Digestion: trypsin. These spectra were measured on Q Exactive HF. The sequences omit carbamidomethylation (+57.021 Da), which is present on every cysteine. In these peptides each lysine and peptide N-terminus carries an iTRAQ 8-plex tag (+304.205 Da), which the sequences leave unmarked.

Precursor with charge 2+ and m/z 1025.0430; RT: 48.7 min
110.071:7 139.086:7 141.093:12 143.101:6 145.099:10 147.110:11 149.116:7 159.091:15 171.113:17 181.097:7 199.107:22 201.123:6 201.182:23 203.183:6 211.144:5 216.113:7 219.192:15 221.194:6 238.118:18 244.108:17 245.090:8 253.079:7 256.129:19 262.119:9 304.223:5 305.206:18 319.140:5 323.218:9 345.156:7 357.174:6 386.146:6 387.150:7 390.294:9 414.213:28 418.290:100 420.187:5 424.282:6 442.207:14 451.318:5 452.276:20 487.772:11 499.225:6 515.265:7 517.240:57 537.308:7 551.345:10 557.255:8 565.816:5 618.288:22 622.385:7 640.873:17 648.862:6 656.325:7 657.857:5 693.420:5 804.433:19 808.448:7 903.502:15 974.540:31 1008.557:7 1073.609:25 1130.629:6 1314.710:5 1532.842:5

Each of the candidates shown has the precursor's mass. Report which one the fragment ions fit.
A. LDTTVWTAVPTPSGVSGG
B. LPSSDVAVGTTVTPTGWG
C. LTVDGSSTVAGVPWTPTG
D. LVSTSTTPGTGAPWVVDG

It is B, LPSSDVAVGTTVTPTGWG.

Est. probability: 0.99
Peak annotations:
imm W	159.09
int. VA	171.11
int. TP-H2O	181.10
int. TP	199.11
int. TV	201.12
int. PTG-H2O	238.12
y2-H2O	244.11
int. PTG	256.13
y2	262.12
y3	319.14
int. TGW	345.16
int. TPTG	357.17
int. PSSD	387.15
a1	390.29
b1	418.29
y4	420.19
int. PTGW	442.21
y5-H2O	499.23
y5	517.24
int. PSSDVA	557.26
y6	618.29
b5	804.43
b6	903.50
b7	974.54
b8	1073.61
b9	1130.63
b11-H2O	1314.71
b13	1532.84